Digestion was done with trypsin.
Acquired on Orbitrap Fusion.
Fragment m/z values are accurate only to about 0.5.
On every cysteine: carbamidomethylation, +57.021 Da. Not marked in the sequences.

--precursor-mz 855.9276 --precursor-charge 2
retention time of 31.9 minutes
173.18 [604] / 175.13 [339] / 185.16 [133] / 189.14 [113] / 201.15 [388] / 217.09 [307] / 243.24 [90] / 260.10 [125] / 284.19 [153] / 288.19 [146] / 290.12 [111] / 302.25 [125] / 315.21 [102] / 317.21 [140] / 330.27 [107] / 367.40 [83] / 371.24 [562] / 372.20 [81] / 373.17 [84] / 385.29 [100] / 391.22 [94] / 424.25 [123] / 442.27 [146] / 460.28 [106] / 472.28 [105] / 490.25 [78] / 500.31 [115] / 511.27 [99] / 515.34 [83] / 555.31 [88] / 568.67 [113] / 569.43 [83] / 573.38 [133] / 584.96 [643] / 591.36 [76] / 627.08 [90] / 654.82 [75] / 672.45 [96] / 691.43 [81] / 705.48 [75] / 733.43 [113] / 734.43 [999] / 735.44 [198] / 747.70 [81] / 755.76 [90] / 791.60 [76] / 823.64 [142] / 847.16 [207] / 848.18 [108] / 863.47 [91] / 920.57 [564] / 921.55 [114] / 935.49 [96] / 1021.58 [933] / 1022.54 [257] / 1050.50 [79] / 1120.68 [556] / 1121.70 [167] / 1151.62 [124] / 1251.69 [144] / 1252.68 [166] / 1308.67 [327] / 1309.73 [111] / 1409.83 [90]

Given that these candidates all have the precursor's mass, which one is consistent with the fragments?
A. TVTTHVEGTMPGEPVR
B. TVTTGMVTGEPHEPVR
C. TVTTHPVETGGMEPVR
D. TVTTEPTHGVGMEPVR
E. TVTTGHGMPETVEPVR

(B)
Tally of matched b and y ions: 11 for A, 21 for B, 10 for C, 10 for D and 12 for E.

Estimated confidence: 99%
Explained peaks: {"175.13": "y1 +R", "371.24": "y3 +PV", "500.31": "y4 +E", "734.43": "y6 +PH", "863.47": "y7 +E", "920.57": "y8 +G", "1021.58": "y9 +T", "511.27": "y9^2", "1120.68": "y10 +V", "1251.69": "y11 +M", "1308.67": "y12 +G", "654.82": "y12^2", "1409.83": "y13 +T", "705.48": "y13^2", "201.15": "b2 +TV", "302.25": "b3 +T", "460.28": "b5 +TG", "591.36": "b6 +M", "791.60": "b8 +VT", "284.19": "b3-18", "385.29": "b4-18", "442.27": "b5-18", "573.38": "b6-18", "672.45": "b7-18", "173.18": "a2", "847.16": "p-18^2", "372.20": "y3 13C", "735.44": "y6 13C", "921.55": "y8 13C", "1022.54": "y9 13C", "1121.70": "y10 13C", "1309.73": "y12 13C"}